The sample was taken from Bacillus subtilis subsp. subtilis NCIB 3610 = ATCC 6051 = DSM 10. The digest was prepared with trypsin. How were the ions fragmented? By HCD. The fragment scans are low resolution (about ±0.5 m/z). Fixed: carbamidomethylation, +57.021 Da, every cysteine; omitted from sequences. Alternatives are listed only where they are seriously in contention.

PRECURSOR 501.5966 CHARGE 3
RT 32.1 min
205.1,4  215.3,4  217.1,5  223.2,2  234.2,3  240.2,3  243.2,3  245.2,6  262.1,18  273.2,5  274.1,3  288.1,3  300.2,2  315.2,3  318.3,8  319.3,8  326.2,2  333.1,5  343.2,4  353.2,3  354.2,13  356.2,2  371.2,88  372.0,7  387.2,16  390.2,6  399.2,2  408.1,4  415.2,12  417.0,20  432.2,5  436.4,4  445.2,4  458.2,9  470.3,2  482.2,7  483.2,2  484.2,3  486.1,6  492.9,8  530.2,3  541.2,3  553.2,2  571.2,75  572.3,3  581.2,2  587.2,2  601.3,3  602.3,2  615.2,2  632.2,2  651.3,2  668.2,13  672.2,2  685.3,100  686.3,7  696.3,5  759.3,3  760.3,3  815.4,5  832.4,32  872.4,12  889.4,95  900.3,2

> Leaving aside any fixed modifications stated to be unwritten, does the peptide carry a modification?
Modifications to report: none.

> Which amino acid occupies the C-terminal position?
Arginine, R.

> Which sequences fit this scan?
ERLAAMTEALNQR
ID confidence: firm, 98%

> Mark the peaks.
| m/z | ion |
|---|---|
| 262.1 | b5-H2O(2+) |
| 371.2 | a3 |
| 387.2 | b7(2+) |
| 530.2 | y4 |
| 541.2 | b5 |

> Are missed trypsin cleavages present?
Missed after R2; count 1.